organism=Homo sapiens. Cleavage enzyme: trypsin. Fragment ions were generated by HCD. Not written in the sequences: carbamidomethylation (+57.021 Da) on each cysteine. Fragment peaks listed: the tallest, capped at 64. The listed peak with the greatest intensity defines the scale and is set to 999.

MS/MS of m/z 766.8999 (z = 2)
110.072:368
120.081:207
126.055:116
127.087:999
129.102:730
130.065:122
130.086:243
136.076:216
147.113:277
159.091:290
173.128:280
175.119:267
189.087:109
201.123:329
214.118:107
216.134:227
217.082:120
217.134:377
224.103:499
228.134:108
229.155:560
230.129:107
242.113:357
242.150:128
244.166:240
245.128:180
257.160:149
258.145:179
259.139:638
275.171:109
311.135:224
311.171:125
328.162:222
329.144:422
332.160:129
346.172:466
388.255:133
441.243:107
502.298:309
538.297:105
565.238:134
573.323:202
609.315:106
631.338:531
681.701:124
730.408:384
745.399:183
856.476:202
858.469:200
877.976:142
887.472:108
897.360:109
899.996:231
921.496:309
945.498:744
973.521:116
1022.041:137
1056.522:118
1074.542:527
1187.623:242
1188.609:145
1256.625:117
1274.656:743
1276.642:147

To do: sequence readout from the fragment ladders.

For precursor m/z 766.8999 and charge 2+: neutral mass 1531.785 Da.

The y-ion series, read from the C-terminus, with a start of 19.018 (water plus a proton):
y1 147.113: +128.095 = K
y2 275.171: +128.058 = Q
y3 388.255: +113.084 = L/I
y4 502.298: +114.043 = N
y5 631.338: +129.040 = E
y6 730.408: +99.070 = V
y7 858.469: +128.061 = Q
y8 945.498: +87.029 = S
y9 1074.542: +129.044 = E
y10 1187.623: +113.081 = L/I
y11 1274.656: +87.033 = S
Intact peptide (MH+) less the final y ion: 258.14 = a gap that this step does not resolve

b ladder as read from the N-terminus, with a proton (1.007) as the base:
b? 259.139: +258.132 = a gap that this step does not resolve
b? 346.172: +87.033 = S

Result: <258.132>SLESQVENLQK, incomplete where a mass is shown. L = Leu or Ile.

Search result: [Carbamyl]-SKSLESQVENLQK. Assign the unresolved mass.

258.132 Da is [Carbamyl]-SK, whose residues add up to 258.133.
The whole peptide comes to 1531.784 Da, against 1531.785 measured.

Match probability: 0.98
Peak labels:
m/z 147.113: y1
m/z 275.171: y2
m/z 388.255: y3
m/z 502.298: y4
m/z 631.338: y5
m/z 730.408: y6
m/z 858.469: y7
m/z 945.498: y8
m/z 1074.542: y9
m/z 1187.623: y10
m/z 1274.656: y11
m/z 259.139: b2
m/z 346.172: b3
m/z 129.102: y1-H2O
m/z 130.086: y1-NH3
m/z 257.160: y2-H2O
m/z 258.145: y2-NH3
m/z 1056.522: y9-H2O
m/z 242.113: b2-NH3
m/z 328.162: b3-H2O
m/z 329.144: b3-NH3
m/z 441.243: b4-H2O
m/z 173.128: int. SL-CO
m/z 189.087: int. ES-CO
m/z 201.123: int. SL
m/z 216.134: int. KS
m/z 217.082: int. ES
m/z 228.134: int. QV
m/z 242.150: int. LQ